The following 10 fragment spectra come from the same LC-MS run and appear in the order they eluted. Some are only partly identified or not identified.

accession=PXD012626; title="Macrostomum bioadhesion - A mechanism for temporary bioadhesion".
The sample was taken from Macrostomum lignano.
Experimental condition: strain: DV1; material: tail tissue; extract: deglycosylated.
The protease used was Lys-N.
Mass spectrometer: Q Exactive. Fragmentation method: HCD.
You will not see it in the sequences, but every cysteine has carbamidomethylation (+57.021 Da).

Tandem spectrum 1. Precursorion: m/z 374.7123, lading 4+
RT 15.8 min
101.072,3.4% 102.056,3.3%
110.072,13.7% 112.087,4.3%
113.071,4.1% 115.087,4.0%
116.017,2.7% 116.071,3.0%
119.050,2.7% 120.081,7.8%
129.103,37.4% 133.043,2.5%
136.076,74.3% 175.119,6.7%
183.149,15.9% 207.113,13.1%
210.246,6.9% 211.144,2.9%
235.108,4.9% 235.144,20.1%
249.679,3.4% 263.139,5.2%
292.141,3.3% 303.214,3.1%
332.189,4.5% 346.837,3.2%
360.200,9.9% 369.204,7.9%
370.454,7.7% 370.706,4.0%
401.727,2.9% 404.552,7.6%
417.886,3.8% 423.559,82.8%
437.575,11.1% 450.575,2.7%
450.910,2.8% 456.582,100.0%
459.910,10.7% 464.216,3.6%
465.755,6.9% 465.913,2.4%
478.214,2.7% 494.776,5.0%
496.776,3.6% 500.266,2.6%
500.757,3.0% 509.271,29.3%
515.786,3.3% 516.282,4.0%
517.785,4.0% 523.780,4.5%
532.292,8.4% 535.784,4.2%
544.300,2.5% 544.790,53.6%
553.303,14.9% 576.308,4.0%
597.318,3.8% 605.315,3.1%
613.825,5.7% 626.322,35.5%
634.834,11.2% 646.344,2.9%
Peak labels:
y4	360.200
y6^2 +FR	332.189
y9^2 +SQR	517.785
y10^2 +A	553.303
y10^3	369.204
y11^2 +Y	634.834
y11^3	423.559
y12^3 +V	456.582
y6-17	646.344
y7-17^2	401.727
y8-17^2	465.755
y9-17^2	509.271
y10-18^2	544.300
y10-17^2	544.790
y11-17^2	626.322
b2-17	211.144
prec-17^4	370.454
internal YA-28	207.113
internal YA	235.108
internal VY-28	235.144
internal VY	263.139
Imm-Q	101.072
Imm-R-17	112.087
Imm-F	120.081
Imm-Y	136.076
prec-17^4 M+1	370.706
Top candidate: KVYASQRFRAGRG
Estimated confidence: high
Alternative assignments: none close
Elemental formula: C65H106N24O17
Mass error: +2.2 ppm
Neutral mass: 1494.820 Da

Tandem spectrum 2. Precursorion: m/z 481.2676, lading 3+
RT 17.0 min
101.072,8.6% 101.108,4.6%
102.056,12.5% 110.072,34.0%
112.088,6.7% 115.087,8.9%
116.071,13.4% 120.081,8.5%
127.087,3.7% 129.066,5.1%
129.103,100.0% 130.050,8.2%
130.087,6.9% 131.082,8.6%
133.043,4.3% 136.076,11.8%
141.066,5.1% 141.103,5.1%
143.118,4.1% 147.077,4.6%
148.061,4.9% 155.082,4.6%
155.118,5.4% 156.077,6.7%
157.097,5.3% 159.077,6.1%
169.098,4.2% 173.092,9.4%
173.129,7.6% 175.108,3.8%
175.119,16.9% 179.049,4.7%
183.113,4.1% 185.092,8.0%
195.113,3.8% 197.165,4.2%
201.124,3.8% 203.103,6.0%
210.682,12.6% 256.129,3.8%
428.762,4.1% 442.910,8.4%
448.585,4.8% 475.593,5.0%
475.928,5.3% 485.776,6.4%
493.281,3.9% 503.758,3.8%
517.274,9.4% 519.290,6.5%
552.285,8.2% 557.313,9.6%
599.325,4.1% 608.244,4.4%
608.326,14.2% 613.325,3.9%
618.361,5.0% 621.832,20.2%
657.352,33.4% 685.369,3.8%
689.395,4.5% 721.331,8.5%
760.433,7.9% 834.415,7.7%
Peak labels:
y1 +R	175.119
y8^2	428.762
y9^2 +E	493.281
y10^2 +Q	557.313
y11^2 +E	621.832
y12^2 +A	657.352
y11-17^2	613.325
b2-17	183.113
a1	101.108
prec-17^3	475.593
Imm-Q	101.072
Imm-E	102.056
Imm-R-17	112.088
prec-17^3 M+1	475.928
Top candidate: KAEQEQAARLAAR
Estimated confidence: very high
Alternative assignments: none close
Elemental formula: C59H104N22O20
Mass error: +0.9 ppm
Neutral mass: 1440.781 Da

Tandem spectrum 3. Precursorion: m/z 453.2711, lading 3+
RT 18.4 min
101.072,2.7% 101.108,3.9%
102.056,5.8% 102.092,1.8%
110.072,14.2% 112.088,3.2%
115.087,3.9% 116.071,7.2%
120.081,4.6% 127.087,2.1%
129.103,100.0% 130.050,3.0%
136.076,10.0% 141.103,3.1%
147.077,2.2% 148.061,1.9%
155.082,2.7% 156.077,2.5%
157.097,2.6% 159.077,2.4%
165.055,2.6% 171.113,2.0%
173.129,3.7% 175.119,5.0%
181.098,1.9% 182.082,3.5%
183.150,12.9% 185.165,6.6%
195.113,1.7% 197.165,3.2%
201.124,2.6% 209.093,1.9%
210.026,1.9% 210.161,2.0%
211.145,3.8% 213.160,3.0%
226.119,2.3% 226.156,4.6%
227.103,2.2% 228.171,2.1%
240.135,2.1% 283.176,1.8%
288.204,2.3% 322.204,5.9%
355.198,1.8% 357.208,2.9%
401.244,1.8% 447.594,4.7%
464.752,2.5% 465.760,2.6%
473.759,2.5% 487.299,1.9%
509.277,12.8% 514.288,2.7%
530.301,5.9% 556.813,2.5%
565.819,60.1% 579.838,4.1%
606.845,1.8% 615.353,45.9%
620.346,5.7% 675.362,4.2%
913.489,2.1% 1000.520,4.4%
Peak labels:
y4	487.299
y5^2 +R	322.204
y8^2 +SAE	465.760
y9^2 +S	509.277
y10^2 +L	565.819
y11^2 +V	615.353
b2 +KV	228.171
y8-17	913.489
y9-17	1000.520
y10-18^2	556.813
y11-17^2	606.845
b2-18	210.161
b2-17	211.145
a1	101.108
prec-17^3	447.594
Imm-Q	101.072
Imm-E	102.056
Imm-R-17	112.088
Top candidate: KVLSSAERQRLA
Estimated confidence: very high
Alternative assignments: none close
Elemental formula: C57H104N20O18
Mass error: +5.7 ppm
Neutral mass: 1356.791 Da

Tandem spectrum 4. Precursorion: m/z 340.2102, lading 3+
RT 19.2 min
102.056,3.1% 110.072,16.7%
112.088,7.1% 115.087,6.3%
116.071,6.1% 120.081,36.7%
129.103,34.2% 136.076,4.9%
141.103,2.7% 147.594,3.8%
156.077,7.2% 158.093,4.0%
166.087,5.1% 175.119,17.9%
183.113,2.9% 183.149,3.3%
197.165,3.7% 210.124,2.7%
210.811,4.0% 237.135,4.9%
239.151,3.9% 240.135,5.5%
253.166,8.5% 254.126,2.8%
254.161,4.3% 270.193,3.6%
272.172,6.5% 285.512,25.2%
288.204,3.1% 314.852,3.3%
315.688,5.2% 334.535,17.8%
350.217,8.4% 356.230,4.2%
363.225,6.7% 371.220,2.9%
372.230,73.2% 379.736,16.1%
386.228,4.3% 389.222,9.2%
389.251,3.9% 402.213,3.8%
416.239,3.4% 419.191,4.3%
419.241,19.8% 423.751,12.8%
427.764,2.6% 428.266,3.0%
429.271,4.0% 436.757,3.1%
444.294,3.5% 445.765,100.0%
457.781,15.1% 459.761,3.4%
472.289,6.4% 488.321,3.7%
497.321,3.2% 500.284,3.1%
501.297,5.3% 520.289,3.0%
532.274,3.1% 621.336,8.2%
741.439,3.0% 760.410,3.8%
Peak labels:
y1 +F	166.087
y3 +PR	419.241
y3^2	210.124
y4 +T	520.289
y5 +T	621.336
y6^2 +R	389.222
y7^2 +I	445.765
y3-17	402.213
y6-17	760.410
y7-18^2	436.757
prec-17^3	334.535
internal IRTT	472.289
Imm-R-17	112.088
Imm-F	120.081
Top candidate: KIRTTPRF
Estimated confidence: very high
Alternative assignments: none close
Elemental formula: C46H79N15O11
Mass error: +0.4 ppm
Neutral mass: 1017.609 Da

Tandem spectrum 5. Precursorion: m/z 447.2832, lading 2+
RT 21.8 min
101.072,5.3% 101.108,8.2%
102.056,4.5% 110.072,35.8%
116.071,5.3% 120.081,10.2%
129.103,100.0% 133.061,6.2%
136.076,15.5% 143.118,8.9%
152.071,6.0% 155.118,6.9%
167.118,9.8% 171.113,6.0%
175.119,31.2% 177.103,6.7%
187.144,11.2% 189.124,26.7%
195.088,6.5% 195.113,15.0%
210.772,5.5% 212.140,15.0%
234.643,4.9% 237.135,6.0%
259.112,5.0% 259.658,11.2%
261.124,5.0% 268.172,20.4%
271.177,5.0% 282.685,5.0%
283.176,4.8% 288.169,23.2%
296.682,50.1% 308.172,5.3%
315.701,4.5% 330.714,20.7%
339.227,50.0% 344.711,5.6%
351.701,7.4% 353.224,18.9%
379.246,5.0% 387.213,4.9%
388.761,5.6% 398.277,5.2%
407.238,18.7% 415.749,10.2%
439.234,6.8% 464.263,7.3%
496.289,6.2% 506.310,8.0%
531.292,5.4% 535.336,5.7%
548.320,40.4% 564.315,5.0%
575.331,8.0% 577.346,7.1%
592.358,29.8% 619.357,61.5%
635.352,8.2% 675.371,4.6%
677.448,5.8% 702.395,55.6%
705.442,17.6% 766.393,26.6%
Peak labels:
y2 +VA	189.124
y5 +HGI	496.289
b4	398.277
b5 +H	535.336
b5^2	268.172
b6 +G	592.358
b6^2	296.682
b7 +I	705.442
b7^2	353.224
y2-18	171.113
b5-17^2	259.658
b6-17	575.331
b6-17^2	288.169
b7-17^2	344.711
a1	101.108
a7	677.448
internal HGI	308.172
internal AVVH	407.238
Imm-H	110.072
Top candidate: KAVVHGIVA
Estimated confidence: moderate
Alternative assignments: none close
Neutral mass: 892.552 Da

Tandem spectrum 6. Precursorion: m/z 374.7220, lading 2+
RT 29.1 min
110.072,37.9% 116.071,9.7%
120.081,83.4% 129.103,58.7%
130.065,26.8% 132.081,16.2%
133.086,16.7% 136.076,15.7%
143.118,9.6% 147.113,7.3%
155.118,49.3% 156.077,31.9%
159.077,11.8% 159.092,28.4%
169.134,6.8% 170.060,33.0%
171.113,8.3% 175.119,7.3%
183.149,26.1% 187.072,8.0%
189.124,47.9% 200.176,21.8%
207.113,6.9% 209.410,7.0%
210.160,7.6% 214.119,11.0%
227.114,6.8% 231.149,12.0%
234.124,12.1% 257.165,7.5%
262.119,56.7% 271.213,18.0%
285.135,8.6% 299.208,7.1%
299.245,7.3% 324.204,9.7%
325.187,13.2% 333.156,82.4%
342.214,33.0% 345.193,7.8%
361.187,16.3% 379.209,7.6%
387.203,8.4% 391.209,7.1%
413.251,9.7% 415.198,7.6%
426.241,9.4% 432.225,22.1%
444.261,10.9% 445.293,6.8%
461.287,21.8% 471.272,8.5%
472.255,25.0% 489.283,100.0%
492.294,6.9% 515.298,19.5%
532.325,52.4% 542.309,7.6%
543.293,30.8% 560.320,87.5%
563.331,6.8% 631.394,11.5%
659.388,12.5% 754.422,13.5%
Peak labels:
y2 +VA	189.124
b3 +KVN	342.214
b4 +F	489.283
b5 +A	560.320
b6 +V	659.388
y2-18	171.113
b2-18	210.160
b3-18	324.204
b3-17	325.187
b4-18	471.272
b4-17	472.255
b5-18	542.309
b5-17	543.293
a2	200.176
a4	461.287
a5	532.325
a6	631.394
internal NFA	333.156
internal VNF	361.187
internal VNFA	432.225
Imm-F	120.081
Top candidate: KVNFAVA
Estimated confidence: moderate
Alternative assignments: none close
Neutral mass: 747.429 Da

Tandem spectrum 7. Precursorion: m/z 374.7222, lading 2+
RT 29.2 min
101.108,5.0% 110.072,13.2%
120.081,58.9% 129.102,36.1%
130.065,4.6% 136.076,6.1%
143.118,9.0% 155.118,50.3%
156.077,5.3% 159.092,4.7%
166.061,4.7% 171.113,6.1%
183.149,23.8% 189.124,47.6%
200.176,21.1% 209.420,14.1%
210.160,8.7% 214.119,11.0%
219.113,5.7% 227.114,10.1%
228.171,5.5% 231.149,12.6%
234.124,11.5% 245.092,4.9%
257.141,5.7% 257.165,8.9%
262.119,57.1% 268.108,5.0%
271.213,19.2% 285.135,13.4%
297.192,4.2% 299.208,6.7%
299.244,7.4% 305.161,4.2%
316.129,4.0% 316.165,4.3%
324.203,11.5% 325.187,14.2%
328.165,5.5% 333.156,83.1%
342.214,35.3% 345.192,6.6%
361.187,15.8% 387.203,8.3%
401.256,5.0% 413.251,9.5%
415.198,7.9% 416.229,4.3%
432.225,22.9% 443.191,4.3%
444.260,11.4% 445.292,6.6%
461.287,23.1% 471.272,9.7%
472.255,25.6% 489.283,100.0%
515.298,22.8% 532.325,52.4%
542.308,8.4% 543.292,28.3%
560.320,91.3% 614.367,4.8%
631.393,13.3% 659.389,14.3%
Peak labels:
y2 +VA	189.124
b2 +KV	228.171
b3 +N	342.214
b4 +F	489.283
b5 +A	560.320
b6 +V	659.389
y2-18	171.113
b2-18	210.160
b3-18	324.203
b3-17	325.187
b4-18	471.272
b4-17	472.255
b5-18	542.308
b5-17	543.292
a1	101.108
a2	200.176
a4	461.287
a5	532.325
a6	631.393
internal VN	214.119
internal FA	219.113
internal NF-28	234.124
internal NF	262.119
internal NFA	333.156
internal VNF	361.187
internal VNFA	432.225
Imm-F	120.081
Top candidate: KVNFAVA
Estimated confidence: high
Alternative assignments: none close
Elemental formula: C35H57N9O9
Mass error: +2.6 ppm
Neutral mass: 747.430 Da

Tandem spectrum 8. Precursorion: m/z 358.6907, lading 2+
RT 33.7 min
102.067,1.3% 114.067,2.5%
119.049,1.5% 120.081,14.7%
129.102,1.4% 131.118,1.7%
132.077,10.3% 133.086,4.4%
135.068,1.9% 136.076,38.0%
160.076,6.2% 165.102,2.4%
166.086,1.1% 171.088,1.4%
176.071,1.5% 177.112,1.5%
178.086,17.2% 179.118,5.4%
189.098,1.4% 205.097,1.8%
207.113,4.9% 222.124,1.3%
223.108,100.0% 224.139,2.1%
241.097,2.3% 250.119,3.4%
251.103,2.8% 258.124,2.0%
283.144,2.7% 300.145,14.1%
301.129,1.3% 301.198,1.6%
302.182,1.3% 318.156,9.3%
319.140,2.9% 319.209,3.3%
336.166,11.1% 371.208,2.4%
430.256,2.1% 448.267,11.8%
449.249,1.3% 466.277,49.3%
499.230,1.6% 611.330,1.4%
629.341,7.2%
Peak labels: no ion series assigned
Top candidate: unidentified
Neutral mass: 715.367 Da

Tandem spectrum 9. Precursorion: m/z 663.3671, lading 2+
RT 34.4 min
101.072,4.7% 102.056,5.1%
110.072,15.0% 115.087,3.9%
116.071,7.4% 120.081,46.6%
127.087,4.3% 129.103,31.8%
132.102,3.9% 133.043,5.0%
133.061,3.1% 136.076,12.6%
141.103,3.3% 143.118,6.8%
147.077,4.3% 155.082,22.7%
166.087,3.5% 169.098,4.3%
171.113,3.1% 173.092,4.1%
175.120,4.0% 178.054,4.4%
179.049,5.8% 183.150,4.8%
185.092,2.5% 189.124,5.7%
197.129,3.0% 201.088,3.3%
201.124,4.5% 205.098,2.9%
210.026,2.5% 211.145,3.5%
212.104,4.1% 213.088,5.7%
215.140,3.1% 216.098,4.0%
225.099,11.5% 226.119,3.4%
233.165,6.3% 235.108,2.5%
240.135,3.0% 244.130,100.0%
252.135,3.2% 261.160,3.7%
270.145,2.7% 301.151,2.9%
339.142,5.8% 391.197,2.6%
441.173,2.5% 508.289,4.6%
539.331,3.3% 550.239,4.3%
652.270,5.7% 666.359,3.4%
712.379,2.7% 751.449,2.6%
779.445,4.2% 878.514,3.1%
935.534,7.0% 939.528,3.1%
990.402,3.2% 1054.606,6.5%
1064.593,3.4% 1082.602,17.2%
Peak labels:
y2 +GA	147.077
y3 +P	244.130
y4 +F	391.197
b4	508.289
b6 +GT	666.359
b7 +I	779.445
b8 +V	878.514
b9 +G	935.534
b10 +F	1082.602
y3-18	226.119
b10-18	1064.593
a7	751.449
a10	1054.606
internal PG-28	127.087
internal PG	155.082
internal TI-18	197.129
internal GF	205.098
internal TI	215.140
Imm-E	102.056
Imm-H	110.072
Imm-F	120.081
Top candidate: KIEHGTIVGFPGA
Estimated confidence: very high
Alternative assignments: none close
Elemental formula: C61H96N16O17
Mass error: +4.3 ppm
Neutral mass: 1324.720 Da

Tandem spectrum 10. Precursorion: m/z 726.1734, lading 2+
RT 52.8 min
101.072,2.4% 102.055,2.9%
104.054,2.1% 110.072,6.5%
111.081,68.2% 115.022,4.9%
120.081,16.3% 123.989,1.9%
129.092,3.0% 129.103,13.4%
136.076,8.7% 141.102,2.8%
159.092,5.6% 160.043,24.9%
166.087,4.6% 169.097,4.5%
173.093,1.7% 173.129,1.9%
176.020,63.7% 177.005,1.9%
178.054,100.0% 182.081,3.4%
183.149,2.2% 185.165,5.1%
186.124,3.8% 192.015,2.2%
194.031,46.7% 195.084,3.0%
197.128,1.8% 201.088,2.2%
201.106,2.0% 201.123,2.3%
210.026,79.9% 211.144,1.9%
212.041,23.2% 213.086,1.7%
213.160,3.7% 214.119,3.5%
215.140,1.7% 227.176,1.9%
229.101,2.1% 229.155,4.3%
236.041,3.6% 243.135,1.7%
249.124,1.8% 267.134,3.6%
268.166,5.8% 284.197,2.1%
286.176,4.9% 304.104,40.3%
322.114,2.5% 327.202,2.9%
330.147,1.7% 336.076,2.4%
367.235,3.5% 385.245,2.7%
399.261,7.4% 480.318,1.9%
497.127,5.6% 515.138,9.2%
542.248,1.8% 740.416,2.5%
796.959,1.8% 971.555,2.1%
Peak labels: no ion series assigned
Top candidate: no peptide assigned
Neutral mass: 1450.332 Da